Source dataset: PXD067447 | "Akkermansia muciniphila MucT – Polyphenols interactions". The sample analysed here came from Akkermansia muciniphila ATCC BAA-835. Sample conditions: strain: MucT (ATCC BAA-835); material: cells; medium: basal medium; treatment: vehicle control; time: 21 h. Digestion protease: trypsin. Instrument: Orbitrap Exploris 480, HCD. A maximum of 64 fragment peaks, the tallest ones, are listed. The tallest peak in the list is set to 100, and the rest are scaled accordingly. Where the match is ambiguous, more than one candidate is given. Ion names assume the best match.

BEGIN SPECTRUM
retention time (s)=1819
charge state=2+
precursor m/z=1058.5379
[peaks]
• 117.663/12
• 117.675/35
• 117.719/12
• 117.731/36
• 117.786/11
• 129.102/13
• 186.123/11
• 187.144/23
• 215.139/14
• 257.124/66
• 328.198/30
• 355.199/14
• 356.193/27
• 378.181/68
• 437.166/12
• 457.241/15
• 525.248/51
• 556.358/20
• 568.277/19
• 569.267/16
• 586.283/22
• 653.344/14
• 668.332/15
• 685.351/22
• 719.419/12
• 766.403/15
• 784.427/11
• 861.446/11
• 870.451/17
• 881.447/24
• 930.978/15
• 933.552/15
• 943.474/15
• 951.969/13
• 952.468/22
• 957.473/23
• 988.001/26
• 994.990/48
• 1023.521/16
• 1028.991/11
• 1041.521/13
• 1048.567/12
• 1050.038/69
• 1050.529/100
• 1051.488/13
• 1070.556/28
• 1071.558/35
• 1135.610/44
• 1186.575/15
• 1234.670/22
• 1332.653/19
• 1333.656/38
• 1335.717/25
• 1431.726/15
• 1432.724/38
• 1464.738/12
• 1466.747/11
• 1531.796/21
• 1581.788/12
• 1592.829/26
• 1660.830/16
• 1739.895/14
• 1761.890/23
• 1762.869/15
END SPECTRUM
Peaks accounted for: [(378.181, "y3 +C[+71.0371]GK"), (525.248, "y4 +F"), (653.344, "y5 +K"), (1070.556, "y9"), (1332.653, "y11 +FD"), (1431.726, "y12 +V"), (257.124, "b3 +AAN"), (356.193, "b4 +V"), (457.241, "b5 +T"), (586.283, "b6 +E"), (685.351, "b7 +V"), (784.427, "b8 +V"), (129.102, "y1-H2O"), (186.123, "y2-H2O"), (568.277, "b6-H2O"), (668.332, "b7-NH3"), (766.403, "b8-H2O"), (328.198, "a4"), (1071.558, "y9 isotope")]
Sequence: AANVTEVVFDRGGFKFC[+71.0371]GK [more likely than not]
Precursor neutral mass: 2115.061 Da